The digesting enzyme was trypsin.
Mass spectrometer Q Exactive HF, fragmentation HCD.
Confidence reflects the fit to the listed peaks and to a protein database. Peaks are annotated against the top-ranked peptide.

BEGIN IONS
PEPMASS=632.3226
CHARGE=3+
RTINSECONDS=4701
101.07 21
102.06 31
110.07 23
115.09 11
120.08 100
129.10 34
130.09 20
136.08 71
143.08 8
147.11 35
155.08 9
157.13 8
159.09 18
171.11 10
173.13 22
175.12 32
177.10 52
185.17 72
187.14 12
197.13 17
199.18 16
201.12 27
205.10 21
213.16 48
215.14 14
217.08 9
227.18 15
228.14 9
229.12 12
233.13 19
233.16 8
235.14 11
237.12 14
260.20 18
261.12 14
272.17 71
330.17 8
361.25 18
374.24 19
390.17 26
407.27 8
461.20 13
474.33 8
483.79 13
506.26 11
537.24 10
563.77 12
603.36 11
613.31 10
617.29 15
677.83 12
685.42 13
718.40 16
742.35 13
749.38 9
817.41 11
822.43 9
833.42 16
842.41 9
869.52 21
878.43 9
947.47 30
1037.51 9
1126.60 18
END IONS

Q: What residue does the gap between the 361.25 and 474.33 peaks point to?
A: A gap of 113.08 fits leucine or isoleucine (L/I), residue mass 113.08.

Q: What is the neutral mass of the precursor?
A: 1893.946 Da [(m/z − 1.00728) × 3].

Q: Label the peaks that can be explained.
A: [(101.07, "imm Q"), (102.06, "imm E"), (120.08, "imm F"), (129.10, "y1-H2O"), (130.09, "y1-NH3"), (136.08, "imm Y"), (147.11, "y1"), (185.17, "a2"), (213.16, "b2"), (260.20, "y2"), (361.25, "y3"), (390.17, "internal PYE"), (461.20, "internal PYEA"), (474.33, "y4"), (537.24, "internal FPYE"), (718.40, "y6"), (749.38, "b6"), (833.42, "y7"), (947.47, "y8")]

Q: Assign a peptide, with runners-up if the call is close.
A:
1) VIFPYEAQNDDELTIK (confidence 0.99)

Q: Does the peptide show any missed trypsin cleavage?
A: No missed sites.

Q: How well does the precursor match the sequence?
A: The calculated value is m/z 632.3193, and the resulting error is +5.3 ppm.

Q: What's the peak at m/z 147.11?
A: m/z 147.11 is due to y1, that is, the last residue (K), charge 1+.

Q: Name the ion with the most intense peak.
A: m/z 120.08, ion imm F, the immonium ion of phenylalanine.